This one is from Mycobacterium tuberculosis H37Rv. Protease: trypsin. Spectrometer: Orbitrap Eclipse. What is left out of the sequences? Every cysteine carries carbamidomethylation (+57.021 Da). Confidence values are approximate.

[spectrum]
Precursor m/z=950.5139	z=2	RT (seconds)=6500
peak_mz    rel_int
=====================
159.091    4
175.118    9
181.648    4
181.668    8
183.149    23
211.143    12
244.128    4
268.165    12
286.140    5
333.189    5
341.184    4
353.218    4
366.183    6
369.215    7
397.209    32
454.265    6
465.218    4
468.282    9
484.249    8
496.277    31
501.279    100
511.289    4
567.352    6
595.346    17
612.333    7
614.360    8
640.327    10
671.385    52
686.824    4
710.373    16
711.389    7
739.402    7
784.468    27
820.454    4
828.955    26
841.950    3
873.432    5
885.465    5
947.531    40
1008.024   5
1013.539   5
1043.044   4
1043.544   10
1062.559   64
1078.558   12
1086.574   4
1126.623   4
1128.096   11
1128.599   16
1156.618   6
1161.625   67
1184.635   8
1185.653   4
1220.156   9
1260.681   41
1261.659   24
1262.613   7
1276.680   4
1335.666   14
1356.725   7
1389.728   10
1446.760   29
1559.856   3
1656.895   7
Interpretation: SGVPLGEVVDYLGIPASAR (prob. 0.99)
Modified residues: none
Molecular formula: C85H138N22O27
Monoisotopic mass: 1899.0102 Da
Bonds covered: 14 of 18
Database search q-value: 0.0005
Protein match: ESX-3 secretion-associated protein EspG3 (espG3, P9WJC7)
Position in protein: 179-197
Species: Mycobacterium tuberculosis
Observed mass: 1899.013 Da
Residues the ladder does not order: S1-V3, P15-A16, S17-A18
Explained peaks: 175.12 is y1 +R, 333.19 is y3 +SA, 501.28 is y5 +PA, 614.36 is y6 +I, 671.39 is y7 +G, 784.47 is y8 +L, 947.53 is y9 +Y, 1062.56 is y10 +D, 1161.63 is y11 +V, 1260.68 is y12 +V, 1389.73 is y13 +E, 1446.76 is y14 +G, 1559.86 is y15 +L, 1656.90 is y16 +P, 828.96 is y16^2+, 244.13 is b3 +SGV, 341.18 is b4 +P, 454.27 is b5 +L, 511.29 is b6 +G, 640.33 is b7 +E, 739.40 is b8 +V, 484.25 is y5-NH3, 820.45 is b9-H2O, 612.33 is a7, 183.15 is internal PL-CO, 211.14 is internal PL, 268.17 is internal PLG, 286.14 is internal GEV, 369.22 is internal IPAS, 397.21 is internal PLGE, 496.28 is internal PLGEV, 595.35 is internal PLGEVV